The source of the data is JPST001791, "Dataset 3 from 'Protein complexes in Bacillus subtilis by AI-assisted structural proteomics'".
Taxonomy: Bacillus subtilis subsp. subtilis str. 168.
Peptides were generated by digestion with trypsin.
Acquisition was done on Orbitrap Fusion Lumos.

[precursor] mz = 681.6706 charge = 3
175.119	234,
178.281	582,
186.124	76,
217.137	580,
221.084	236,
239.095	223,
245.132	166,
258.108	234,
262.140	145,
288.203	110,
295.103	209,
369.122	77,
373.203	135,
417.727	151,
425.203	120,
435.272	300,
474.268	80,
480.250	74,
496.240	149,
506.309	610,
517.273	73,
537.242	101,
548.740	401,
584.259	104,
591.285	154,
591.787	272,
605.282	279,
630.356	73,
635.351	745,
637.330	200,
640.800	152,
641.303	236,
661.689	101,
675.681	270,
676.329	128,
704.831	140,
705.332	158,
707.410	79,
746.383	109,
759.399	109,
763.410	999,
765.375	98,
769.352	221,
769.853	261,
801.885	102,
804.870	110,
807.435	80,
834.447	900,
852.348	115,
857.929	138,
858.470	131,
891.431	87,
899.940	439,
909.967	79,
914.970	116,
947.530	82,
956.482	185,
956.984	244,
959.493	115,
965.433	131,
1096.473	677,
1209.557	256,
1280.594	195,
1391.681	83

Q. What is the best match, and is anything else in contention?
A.
* MLGNVHEAEDIAQEAFIR (99%)

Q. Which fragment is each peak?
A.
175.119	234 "y1",
178.281	582 "unknown",
186.124	76 "unknown",
217.137	580 "a2",
221.084	236 "unknown",
239.095	223 "unknown",
245.132	166 "b2",
258.108	234 "internal QE",
262.140	145 "unknown",
288.203	110 "y2",
295.103	209 "unknown",
369.122	77 "unknown",
373.203	135 "y6-H2O 2+",
417.727	151 "y7 2+",
425.203	120 "unknown",
435.272	300 "y3",
474.268	80 "y8 2+",
480.250	74 "unknown",
496.240	149 "unknown",
506.309	610 "y4",
517.273	73 "unknown",
537.242	101 "unknown",
548.740	401 "b10 2+",
584.259	104 "unknown",
591.285	154 "unknown",
591.787	272 "unknown",
605.282	279 "b11 2+",
630.356	73 "unknown",
635.351	745 "y5",
637.330	200 "unknown",
640.800	152 "b12 2+",
641.303	236 "b12 2+ iso1",
661.689	101 "unknown",
675.681	270 "unknown",
676.329	128 "unknown",
704.831	140 "b13 2+",
705.332	158 "b13 2+ iso1",
707.410	79 "unknown",
746.383	109 "y6-NH3",
759.399	109 "unknown",
763.410	999 "y6",
765.375	98 "unknown",
769.352	221 "b14 2+",
769.853	261 "b14 2+ iso1",
801.885	102 "unknown",
804.870	110 "b15 2+",
807.435	80 "unknown",
834.447	900 "y7",
852.348	115 "unknown",
857.929	138 "unknown",
858.470	131 "unknown",
891.431	87 "y16-NH3 2+",
899.940	439 "y16 2+",
909.967	79 "unknown",
914.970	116 "unknown",
947.530	82 "y8",
956.482	185 "y17 2+",
956.984	244 "y17 2+ iso1",
959.493	115 "unknown",
965.433	131 "unknown",
1096.473	677 "b10",
1209.557	256 "b11",
1280.594	195 "b12",
1391.681	83 "y12"

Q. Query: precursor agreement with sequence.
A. Referenced to the computed m/z of 681.6703, the error is +0.4 ppm.

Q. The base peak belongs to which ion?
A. The signal at m/z 763.410 corresponds to y6, namely the last 6 residues (QEAFIR), charge 1+.